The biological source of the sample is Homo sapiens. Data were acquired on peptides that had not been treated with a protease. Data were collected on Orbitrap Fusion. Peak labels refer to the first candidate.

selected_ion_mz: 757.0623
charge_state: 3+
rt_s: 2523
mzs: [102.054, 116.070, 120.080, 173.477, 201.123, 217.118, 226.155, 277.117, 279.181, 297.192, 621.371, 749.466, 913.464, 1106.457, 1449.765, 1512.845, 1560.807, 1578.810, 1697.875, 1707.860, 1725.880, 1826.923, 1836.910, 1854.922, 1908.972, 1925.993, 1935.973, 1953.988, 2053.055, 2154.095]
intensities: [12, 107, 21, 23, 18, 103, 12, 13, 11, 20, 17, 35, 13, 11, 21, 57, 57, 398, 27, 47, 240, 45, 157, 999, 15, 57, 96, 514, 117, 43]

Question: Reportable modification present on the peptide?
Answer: Negative.

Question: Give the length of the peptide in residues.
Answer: Length: 22 residues.

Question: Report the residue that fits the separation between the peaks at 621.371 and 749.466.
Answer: The gap is 128.095, which matches lysine (K), residue mass 128.095.

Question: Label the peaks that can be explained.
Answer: y1 = 116.07, y2 = 217.12, b2 = 226.16, b3 = 297.19, b6 = 621.37, b7 = 749.47, b15 = 1449.77, b16 = 1578.81, b17 = 1725.88, b18 = 1854.92, b19 = 1953.99, b20 = 2053.06, b21 = 2154.10, b3-H2O = 279.18, b16-H2O = 1560.81, b17-H2O = 1707.86, b18-H2O = 1836.91, b19-H2O = 1935.97, a17 = 1697.88, a18 = 1826.92, a19 = 1925.99, VT internal = 201.12, EF internal = 277.12, Imm-E = 102.05, Imm-F = 120.08

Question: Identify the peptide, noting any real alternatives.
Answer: KPAPVQKPPSSGTSSEFEVVTP, very high

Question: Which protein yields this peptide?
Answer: TNFAIP3-interacting protein 1 (TNIP1, Q15025), residues 109 to 130.